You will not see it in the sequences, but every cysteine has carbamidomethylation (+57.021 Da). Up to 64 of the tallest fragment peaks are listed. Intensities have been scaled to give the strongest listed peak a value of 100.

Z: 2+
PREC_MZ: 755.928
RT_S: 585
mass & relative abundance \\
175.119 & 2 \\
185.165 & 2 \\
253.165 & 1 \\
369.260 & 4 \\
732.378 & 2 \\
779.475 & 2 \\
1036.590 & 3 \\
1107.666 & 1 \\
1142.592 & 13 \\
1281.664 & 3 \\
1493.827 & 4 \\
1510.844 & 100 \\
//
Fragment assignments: 175.12 y1 | 732.38 y6 | 1142.59 y10 | 369.26 b3 | 779.48 b7 | 1036.59 b9 | 1281.66 y11-NH3 | 185.17 a2 | 1510.84 prec
Candidate: VLRPALEWAVSNR
Posterior probability: 0.90
Modified residues: none
Elemental formula: C68H111N21O18
Theoretical neutral mass: 1509.8416 Da
Backbone bonds with an ion: 4 of 12
Precursor neutral mass: 1509.841 Da

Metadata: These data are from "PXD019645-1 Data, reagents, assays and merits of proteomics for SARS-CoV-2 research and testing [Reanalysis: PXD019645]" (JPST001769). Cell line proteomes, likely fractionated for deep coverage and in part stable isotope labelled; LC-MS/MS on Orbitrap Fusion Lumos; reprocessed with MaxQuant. Proteolytic enzyme: trypsin. Data acquired on Orbitrap Fusion Lumos.